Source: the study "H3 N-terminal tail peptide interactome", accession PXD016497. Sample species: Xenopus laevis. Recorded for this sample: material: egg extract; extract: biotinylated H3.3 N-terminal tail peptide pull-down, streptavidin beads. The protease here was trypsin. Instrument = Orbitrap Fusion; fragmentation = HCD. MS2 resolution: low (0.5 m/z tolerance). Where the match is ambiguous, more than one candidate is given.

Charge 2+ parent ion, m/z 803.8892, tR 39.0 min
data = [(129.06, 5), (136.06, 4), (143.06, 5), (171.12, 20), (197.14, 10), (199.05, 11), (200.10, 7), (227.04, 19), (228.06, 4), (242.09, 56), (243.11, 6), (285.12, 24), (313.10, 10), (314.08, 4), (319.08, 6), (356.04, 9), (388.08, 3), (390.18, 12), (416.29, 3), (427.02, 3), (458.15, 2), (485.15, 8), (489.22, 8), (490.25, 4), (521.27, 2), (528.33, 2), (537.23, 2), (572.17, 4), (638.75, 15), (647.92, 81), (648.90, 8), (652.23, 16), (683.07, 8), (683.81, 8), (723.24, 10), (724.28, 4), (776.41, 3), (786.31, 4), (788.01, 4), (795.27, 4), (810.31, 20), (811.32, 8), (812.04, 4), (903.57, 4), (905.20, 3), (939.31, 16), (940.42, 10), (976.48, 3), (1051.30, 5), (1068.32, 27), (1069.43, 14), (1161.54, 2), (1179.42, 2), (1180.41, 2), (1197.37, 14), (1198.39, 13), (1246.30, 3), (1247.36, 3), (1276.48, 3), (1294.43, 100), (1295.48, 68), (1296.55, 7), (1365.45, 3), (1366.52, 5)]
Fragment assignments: 319.08: y3+ +GSR; 390.18: y4+ +A; 489.22: y5+ +V; 652.23: y6+ +Y; 723.24: y7+ +A; 810.31: y8+ +S; 939.31: y9+ +E; 1068.32: y10+ +E; 1197.37: y11+ +E; 1294.43: y12+ +P; 647.92: y12++; 1365.45: y13+ +A; 683.81: y13++; 171.12: b2+ +LG; 242.09: b3+ +A; 313.10: b4+ +A; 1051.30: y10-NH3+; 1179.42: y11-H2O+; 1180.41: y11-NH3+; 1276.48: y12-H2O+; 638.75: y12-H2O++; 521.27: b6-H2O+; 143.06: a2+; 285.12: a4+; 136.06: immonium Y; 724.28: y7+ 13C; 811.32: y8+ 13C; 940.42: y9+ 13C; 1069.43: y10+ 13C; 1198.39: y11+ 13C; 1295.48: y12+ 13C
Best hit: LGAAPEEESAYVAGSR
Est. probability: 99%
Competing matches: none close
Elemental formula: C68H107N19O26 | Backbone bonds with an ion: 12 of 15 | Measured neutral mass: 1605.764 Da